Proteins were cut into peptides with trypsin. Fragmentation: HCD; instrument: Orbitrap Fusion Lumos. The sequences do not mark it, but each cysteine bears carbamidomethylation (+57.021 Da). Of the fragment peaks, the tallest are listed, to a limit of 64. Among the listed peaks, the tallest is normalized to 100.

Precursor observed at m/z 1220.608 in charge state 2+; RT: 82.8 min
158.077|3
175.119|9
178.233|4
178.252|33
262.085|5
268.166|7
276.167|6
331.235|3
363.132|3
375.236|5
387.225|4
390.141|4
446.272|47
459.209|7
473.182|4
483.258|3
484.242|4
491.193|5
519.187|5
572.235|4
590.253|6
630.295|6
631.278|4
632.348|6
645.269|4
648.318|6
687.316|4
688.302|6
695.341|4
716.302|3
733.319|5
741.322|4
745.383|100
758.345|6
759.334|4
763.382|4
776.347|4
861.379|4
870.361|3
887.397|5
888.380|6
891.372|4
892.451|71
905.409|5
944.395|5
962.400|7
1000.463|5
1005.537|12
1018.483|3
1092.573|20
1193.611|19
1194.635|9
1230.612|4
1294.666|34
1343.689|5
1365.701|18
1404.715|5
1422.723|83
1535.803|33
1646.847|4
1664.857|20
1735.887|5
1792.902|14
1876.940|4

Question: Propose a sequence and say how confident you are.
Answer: ATITNM(+15.99)GAELGATTSIFPSDAVTR
Assignment confidence: very strong

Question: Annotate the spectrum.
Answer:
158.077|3 [unknown]
175.119|9 [y1]
178.233|4 [unknown]
178.252|33 [unknown]
262.085|5 [internal NM(+15.99)]
268.166|7 [b3-H2O]
276.167|6 [y2]
331.235|3 [unknown]
363.132|3 [internal TNM(+15.99)]
375.236|5 [y3]
387.225|4 [b4]
390.141|4 [unknown]
446.272|47 [y4]
459.209|7 [unknown]
473.182|4 [unknown]
483.258|3 [b5-H2O]
484.242|4 [b5-NH3]
491.193|5 [unknown]
519.187|5 [unknown]
572.235|4 [unknown]
590.253|6 [unknown]
630.295|6 [b6-H2O]
631.278|4 [b6-NH3]
632.348|6 [unknown]
645.269|4 [unknown]
648.318|6 [unknown]
687.316|4 [b7-H2O]
688.302|6 [b7-NH3]
695.341|4 [unknown]
716.302|3 [unknown]
733.319|5 [unknown]
741.322|4 [unknown]
745.383|100 [y7]
758.345|6 [b8-H2O]
759.334|4 [b8-NH3]
763.382|4 [unknown]
776.347|4 [unknown]
861.379|4 [unknown]
870.361|3 [unknown]
887.397|5 [b9-H2O]
888.380|6 [b9-NH3]
891.372|4 [unknown]
892.451|71 [y8]
905.409|5 [b9]
944.395|5 [unknown]
962.400|7 [unknown]
1000.463|5 [unknown]
1005.537|12 [y9]
1018.483|3 [b10]
1092.573|20 [y10]
1193.611|19 [y11]
1194.635|9 [unknown]
1230.612|4 [unknown]
1294.666|34 [y12]
1343.689|5 [unknown]
1365.701|18 [y13]
1404.715|5 [y14-H2O]
1422.723|83 [y14]
1535.803|33 [y15]
1646.847|4 [y16-H2O]
1664.857|20 [y16]
1735.887|5 [y17]
1792.902|14 [unknown]
1876.940|4 [unknown]

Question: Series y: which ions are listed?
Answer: y1, y2, y3, y4, y7, y8, y9, y10, y11, y12, y13, y14, y15, y16 and y17.